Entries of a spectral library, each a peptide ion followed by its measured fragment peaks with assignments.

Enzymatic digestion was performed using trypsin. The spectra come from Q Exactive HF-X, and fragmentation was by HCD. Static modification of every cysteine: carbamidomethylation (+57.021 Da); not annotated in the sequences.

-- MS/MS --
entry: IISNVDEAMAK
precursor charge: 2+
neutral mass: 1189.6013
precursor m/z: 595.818
pico 977.45 intens. 7; pico 964.45 intens. 55 [y9]
pico 948.44 intens. 7; pico 945.42 intens. 7
pico 877.42 intens. 8 [y8]; pico 844.41 intens. 21
pico 793.89 intens. 24; pico 785.38 intens. 6
pico 729.37 intens. 18; pico 720.33 intens. 7
pico 712.38 intens. 14; pico 672.82 intens. 15
pico 670.35 intens. 7; pico 664.30 intens. 13 [y6]
pico 661.30 intens. 7; pico 647.40 intens. 13
pico 578.29 intens. 18; pico 577.38 intens. 19
pico 567.40 intens. 16; pico 549.27 intens. 6 [y5]
pico 502.15 intens. 15; pico 496.32 intens. 100
pico 484.33 intens. 24; pico 482.30 intens. 13
pico 478.31 intens. 32; pico 468.32 intens. 28
pico 468.25 intens. 7; pico 464.29 intens. 7
pico 420.24 intens. 7 [y4]; pico 383.23 intens. 64
pico 365.22 intens. 26; pico 355.24 intens. 13
pico 344.18 intens. 18; pico 328.23 intens. 18
pico 310.22 intens. 7; pico 304.17 intens. 16
pico 300.94 intens. 6; pico 270.15 intens. 44
pico 252.14 intens. 36; pico 248.14 intens. 9
pico 234.15 intens. 6; pico 229.12 intens. 11
pico 227.18 intens. 25 [b2]; pico 215.14 intens. 13
pico 204.14 intens. 9; pico 201.13 intens. 32 [y2-NH3]
pico 199.18 intens. 67 [a2]; pico 199.15 intens. 9
pico 186.13 intens. 21; pico 183.12 intens. 10
pico 175.12 intens. 30; pico 173.13 intens. 18
pico 171.15 intens. 10; pico 169.10 intens. 16
pico 159.09 intens. 15; pico 157.14 intens. 9
pico 147.12 intens. 19 [y1]; pico 141.07 intens. 7
pico 136.08 intens. 13; pico 130.09 intens. 12 [y1-NH3]
pico 129.10 intens. 28 [y1-H2O]; pico 120.08 intens. 8
pico 110.07 intens. 18; pico 102.06 intens. 8 [immonium E]
Assignment confidence: firm, 99%

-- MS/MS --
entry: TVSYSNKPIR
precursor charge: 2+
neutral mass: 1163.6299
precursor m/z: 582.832
pico 1018.52 intens. 8; pico 1017.53 intens. 9
pico 1000.50 intens. 8; pico 989.53 intens. 6
pico 964.53 intens. 76 [y8]; pico 949.49 intens. 6
pico 939.46 intens. 6; pico 922.49 intens. 11
pico 918.45 intens. 23; pico 909.45 intens. 8
pico 908.44 intens. 8; pico 891.50 intens. 5
pico 877.51 intens. 14 [y7]; pico 794.41 intens. 9
pico 790.39 intens. 5; pico 714.43 intens. 22 [y6]
pico 666.35 intens. 6; pico 665.38 intens. 5
pico 627.40 intens. 11 [y5]; pico 593.31 intens. 8
pico 573.81 intens. 14; pico 573.31 intens. 7
pico 567.25 intens. 8; pico 566.32 intens. 14
pico 565.33 intens. 8; pico 555.36 intens. 7
pico 532.81 intens. 6; pico 532.31 intens. 10
pico 482.77 intens. 52 [y8^2]; pico 456.22 intens. 5
pico 452.91 intens. 11; pico 452.58 intens. 12
pico 439.26 intens. 6 [y7^2]; pico 432.27 intens. 6
pico 418.78 intens. 9; pico 385.26 intens. 20 [y3]
pico 370.22 intens. 10; pico 355.17 intens. 7
pico 303.21 intens. 7; pico 300.92 intens. 7
pico 288.16 intens. 7 [b3]; pico 270.15 intens. 8 [b3-H2O]
pico 244.13 intens. 38; pico 240.10 intens. 5
pico 232.14 intens. 6; pico 226.12 intens. 7
pico 223.11 intens. 13; pico 218.70 intens. 8
pico 201.13 intens. 33 [b2]; pico 186.13 intens. 5
pico 175.12 intens. 21 [y1]; pico 173.15 intens. 6
pico 173.13 intens. 100 [a2]; pico 147.11 intens. 32
pico 147.08 intens. 8; pico 145.10 intens. 7
pico 136.08 intens. 14 [immonium Y]; pico 136.06 intens. 12
pico 130.09 intens. 20; pico 129.10 intens. 65
pico 129.07 intens. 6; pico 111.09 intens. 7
pico 110.07 intens. 14; pico 101.07 intens. 10
Assignment confidence: firm, 99%

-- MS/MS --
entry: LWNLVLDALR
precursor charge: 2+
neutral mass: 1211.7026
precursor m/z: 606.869
pico 1110.61 intens. 2; pico 1099.64 intens. 6 [y9]
pico 1082.61 intens. 2 [y9-NH3]; pico 924.53 intens. 2
pico 913.56 intens. 100 [y8]; pico 896.53 intens. 8 [y8-NH3]
pico 799.52 intens. 33 [y7]; pico 686.43 intens. 57 [y6]
pico 626.37 intens. 3 [b5]; pico 609.35 intens. 2 [b5-NH3]
pico 598.38 intens. 2; pico 587.36 intens. 52 [y5]
pico 581.35 intens. 4; pico 570.33 intens. 2 [y5-NH3]
pico 541.81 intens. 2 [y9-NH3^2]; pico 527.31 intens. 7 [b4]
pico 519.30 intens. 5; pico 513.29 intens. 2 [internal WNLV]
pico 499.31 intens. 3 [a4]; pico 496.26 intens. 2
pico 474.27 intens. 14 [y4]; pico 468.27 intens. 5
pico 440.29 intens. 2 [internal NLVL]; pico 414.22 intens. 34 [b3]
pico 369.20 intens. 3; pico 359.25 intens. 22 [y3]
pico 327.21 intens. 5 [internal NLV]; pico 319.17 intens. 3
pico 301.13 intens. 12 [internal WN]; pico 300.96 intens. 2
pico 300.92 intens. 3; pico 300.18 intens. 46 [b2]
pico 288.21 intens. 3 [y2]; pico 284.11 intens. 6
pico 272.18 intens. 43 [a2]; pico 265.12 intens. 2
pico 255.15 intens. 2; pico 228.14 intens. 6 [internal NL]
pico 221.14 intens. 4; pico 219.13 intens. 2
pico 213.16 intens. 2 [internal LV]; pico 200.20 intens. 3
pico 200.14 intens. 6 [internal NL-CO]; pico 199.13 intens. 2
pico 187.09 intens. 19; pico 177.12 intens. 12
pico 175.12 intens. 12 [y1]; pico 175.10 intens. 2
pico 169.10 intens. 3; pico 159.09 intens. 12 [immonium W]
pico 157.09 intens. 2; pico 155.10 intens. 2
pico 141.10 intens. 62; pico 136.08 intens. 7
pico 133.09 intens. 22; pico 132.08 intens. 8
pico 131.07 intens. 4; pico 130.07 intens. 4
pico 120.08 intens. 3; pico 113.11 intens. 3
pico 113.06 intens. 3; pico 104.05 intens. 2
pico 101.62 intens. 2; pico 101.50 intens. 4
Assignment confidence: firm, 99%